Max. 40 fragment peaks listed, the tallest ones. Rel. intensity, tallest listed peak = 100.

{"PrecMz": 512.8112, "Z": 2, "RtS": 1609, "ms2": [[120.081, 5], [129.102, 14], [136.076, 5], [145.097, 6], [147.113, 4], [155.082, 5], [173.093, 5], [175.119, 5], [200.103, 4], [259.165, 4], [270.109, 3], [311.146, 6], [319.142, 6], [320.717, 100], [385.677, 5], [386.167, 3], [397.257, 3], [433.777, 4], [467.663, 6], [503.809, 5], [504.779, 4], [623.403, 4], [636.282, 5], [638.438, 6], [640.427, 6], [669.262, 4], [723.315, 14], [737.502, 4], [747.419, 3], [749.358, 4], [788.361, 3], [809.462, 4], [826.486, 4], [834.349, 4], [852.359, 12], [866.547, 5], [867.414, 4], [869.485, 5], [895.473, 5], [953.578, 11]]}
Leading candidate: ASEVLKHLK
ID confidence: confident
Mods: none | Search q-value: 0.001 | Precursor neutral mass: 1023.608 Da | Stretches of unproven order: L5-K6, H7-L8
What each peak is:
147.113: y(1)+
397.257: y(3)+
638.438: y(5)+
737.502: y(6)+
866.547: y(7)+
433.777: y(7)++
953.578: y(8)+
129.102: y(1)-H2O+
270.109: b(3)-H2O+
747.419: b(7)-H2O+
503.809: precursor-H2O++

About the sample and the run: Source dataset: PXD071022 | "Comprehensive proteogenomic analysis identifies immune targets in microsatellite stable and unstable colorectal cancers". The sample material stems from Homo sapiens. Sample conditions: material: primary tumor tissue (colon); clinical group: colorectal adenocarcinoma; extract: HLA class I peptides (W6/32 immunoprecipitation). A protease was not used on the sample before the peptides were measured. Spectra were acquired on Orbitrap Ascend.